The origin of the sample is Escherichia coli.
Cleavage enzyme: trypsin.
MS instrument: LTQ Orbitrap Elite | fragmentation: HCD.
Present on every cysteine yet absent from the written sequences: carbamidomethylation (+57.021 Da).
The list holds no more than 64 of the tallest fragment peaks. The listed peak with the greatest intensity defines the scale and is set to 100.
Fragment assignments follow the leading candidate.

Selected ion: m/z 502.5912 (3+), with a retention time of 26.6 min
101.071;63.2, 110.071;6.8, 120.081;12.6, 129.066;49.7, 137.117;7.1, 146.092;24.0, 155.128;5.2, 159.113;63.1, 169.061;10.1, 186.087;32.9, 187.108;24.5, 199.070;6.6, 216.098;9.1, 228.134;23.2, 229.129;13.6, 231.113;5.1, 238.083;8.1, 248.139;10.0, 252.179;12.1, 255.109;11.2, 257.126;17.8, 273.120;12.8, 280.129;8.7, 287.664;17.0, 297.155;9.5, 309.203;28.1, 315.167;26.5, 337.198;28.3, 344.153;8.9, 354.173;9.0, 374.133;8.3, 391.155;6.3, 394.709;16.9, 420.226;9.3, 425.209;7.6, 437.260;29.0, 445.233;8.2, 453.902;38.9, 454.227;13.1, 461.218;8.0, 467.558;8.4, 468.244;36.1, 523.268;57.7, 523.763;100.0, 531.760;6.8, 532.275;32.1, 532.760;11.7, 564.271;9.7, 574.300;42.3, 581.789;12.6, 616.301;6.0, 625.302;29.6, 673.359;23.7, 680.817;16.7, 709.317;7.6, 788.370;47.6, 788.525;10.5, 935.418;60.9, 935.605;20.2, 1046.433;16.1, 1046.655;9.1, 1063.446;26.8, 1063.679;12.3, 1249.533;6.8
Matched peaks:
155.128  y1 +K[+8.0142]
252.179  y2 +P
309.203  y3 +G
437.260  y4 +Q
287.664  y5++ +H
337.198  y6++ +V
394.709  y7++ +D
468.244  y8++ +F
532.275  y9++ +Q
129.066  b2 +AG
257.126  b3 +Q
344.153  b4 +S
137.117  y1-H2O
420.226  y4-NH3
523.268  y9-H2O++
523.763  y9-NH3++
425.209  b5-H2O
101.071  a2
229.129  a3
159.113  internal-SV-CO
186.087  internal-GQ
187.108  internal-SV
216.098  internal-QS
228.134  internal-VQ
255.109  internal-GQS-H2O
273.120  internal-GQS
297.155  internal-QSV-H2O
315.167  internal-QSV
110.071  H immonium
120.081  F immonium
Match: AGQSVQFDVHQGPK[+8.0142] - 99%
Precursor error: +0.3 ppm
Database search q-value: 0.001
Order taken from the database: A1-G2